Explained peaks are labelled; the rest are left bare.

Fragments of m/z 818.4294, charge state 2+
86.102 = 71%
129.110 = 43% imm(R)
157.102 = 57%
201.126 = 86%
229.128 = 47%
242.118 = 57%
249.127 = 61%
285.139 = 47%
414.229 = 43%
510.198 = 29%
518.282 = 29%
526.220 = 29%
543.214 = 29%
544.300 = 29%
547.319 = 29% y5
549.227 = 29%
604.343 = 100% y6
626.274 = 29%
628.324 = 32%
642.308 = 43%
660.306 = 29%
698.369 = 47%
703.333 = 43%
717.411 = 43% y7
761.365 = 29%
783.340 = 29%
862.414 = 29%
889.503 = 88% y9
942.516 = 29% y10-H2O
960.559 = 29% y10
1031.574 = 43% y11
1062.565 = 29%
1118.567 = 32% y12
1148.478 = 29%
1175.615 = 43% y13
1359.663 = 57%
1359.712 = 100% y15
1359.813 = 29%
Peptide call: YLPSGSAAATIGLATSR (secure, 99%)
Modifications: none | Calculated monoisotopic mass: 1634.8628 Da | Explained intensity: 35% | Backbone bonds with an ion: 9 of 16 | Protein match: Single-stranded DNA-binding protein (ssb, O25841) | Location: 19-35 | Taxon: Helicobacter pylori | Neutral mass: 1634.844 Da

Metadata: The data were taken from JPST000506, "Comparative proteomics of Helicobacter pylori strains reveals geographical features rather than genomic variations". Experimental condition: organism: Helicobacter pylori. Proteins were cut into peptides with trypsin.